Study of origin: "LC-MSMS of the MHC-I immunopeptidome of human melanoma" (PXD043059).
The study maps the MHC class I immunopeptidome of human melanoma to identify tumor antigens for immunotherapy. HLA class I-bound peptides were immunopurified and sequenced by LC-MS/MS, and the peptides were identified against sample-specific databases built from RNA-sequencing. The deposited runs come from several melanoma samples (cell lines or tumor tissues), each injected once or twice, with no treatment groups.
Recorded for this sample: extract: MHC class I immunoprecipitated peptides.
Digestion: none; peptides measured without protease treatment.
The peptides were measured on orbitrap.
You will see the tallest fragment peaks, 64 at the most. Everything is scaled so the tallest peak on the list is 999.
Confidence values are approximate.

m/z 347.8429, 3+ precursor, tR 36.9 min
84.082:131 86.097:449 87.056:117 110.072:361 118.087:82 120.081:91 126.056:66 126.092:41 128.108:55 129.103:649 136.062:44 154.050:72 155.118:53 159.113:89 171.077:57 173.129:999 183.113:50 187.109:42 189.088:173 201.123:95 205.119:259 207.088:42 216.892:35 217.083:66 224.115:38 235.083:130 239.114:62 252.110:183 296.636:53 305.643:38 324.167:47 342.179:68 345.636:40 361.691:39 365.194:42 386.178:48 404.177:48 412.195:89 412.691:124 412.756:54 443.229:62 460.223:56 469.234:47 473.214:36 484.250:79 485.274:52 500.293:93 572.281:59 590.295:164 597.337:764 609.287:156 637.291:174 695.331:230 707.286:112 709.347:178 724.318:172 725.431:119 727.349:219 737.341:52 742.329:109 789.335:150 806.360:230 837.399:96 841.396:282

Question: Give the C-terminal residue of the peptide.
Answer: Valine (V).

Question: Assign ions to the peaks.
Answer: 118.087 -> y1, 205.119 -> y2, 342.179 -> y3, 443.229 -> y4, 590.295 -> y5, 727.349 -> y6, 841.396 -> y7, 201.123 -> b2, 837.399 -> b7, 187.109 -> y2-H2O, 324.167 -> y3-H2O, 572.281 -> y5-H2O, 709.347 -> y6-H2O, 412.195 -> y7-H2O++, 412.691 -> y7-NH3++, 469.234 -> y8-NH3++, 183.113 -> b2-H2O, 173.129 -> a2, 224.115 -> internal NH-CO, 239.114 -> internal TH, 252.110 -> internal NH, 365.194 -> internal LNH, 473.214 -> internal FTHS, 86.097 -> immonium L/I, 87.056 -> immonium N, 110.072 -> immonium H, 120.081 -> immonium F

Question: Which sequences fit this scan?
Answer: SLNHFTHSV - near certain, 99%